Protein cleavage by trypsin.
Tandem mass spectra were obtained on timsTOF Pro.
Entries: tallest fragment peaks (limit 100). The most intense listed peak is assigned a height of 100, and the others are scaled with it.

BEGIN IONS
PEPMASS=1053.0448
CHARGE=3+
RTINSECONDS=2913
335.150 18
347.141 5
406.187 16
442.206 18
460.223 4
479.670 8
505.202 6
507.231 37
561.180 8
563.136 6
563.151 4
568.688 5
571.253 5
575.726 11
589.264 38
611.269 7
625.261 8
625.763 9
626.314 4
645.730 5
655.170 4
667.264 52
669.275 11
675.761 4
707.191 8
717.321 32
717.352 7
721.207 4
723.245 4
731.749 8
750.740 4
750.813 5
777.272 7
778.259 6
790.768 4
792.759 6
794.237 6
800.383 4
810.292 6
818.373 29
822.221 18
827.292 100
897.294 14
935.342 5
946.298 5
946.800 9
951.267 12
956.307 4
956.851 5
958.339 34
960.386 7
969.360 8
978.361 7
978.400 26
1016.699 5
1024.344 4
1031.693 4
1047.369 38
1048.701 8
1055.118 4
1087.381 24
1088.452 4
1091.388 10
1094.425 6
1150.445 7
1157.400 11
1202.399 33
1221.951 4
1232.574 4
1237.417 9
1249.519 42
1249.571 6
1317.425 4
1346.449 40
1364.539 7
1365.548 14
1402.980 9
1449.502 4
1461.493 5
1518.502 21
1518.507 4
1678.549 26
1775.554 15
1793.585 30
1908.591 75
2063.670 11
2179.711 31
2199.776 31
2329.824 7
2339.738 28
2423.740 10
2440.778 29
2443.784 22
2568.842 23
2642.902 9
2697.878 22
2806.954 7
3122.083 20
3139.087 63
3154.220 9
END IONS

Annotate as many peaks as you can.
335.15: y2 | 406.19: y3 | 507.23: y4 | 667.26: y5 | 827.29: y6 | 958.34: y7 | 479.67: y7(2+) | 1087.38: y8 | 1202.40: y9 | 1346.45: y11 | 1461.49: y12 | 1518.51: y13 | 1678.55: y14 | 1793.59: y15 | 897.29: y15(2+) | 1908.59: y16 | 2179.71: y19 | 2339.74: y20 | 2440.78: y21 | 2568.84: y22 | 2697.88: y23 | 1449.50: y25(2+) | 347.14: b3 | 460.22: b4 | 589.26: b5 | 717.32: b6 | 818.37: b7 | 978.40: b8 | 1150.45: b10 | 1249.52: b11 | 1364.54: b12 | 2199.78: b20 | 750.74: y13-H2O(2+) | 1775.55: y15-H2O | 946.30: y16-NH3(2+) | 1024.34: y18-NH3(2+) | 2423.74: y21-NH3 | 442.21: b4-H2O | 571.25: b5-H2O | 960.39: b8-H2O | 1047.37: prec-NH3(3+) | 946.80: y16-NH3(2+) M+1

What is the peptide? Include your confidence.
C[+57.0215]VSLEQTC[+57.0215]DGVDDC[+57.0215]GDGSDEMC[+57.0215]C[+57.0215]TAC[+57.0215]R
Match confidence: very strong, 99%

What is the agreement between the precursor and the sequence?
The calculated m/z is 1053.0394, so the error is +5.1 ppm.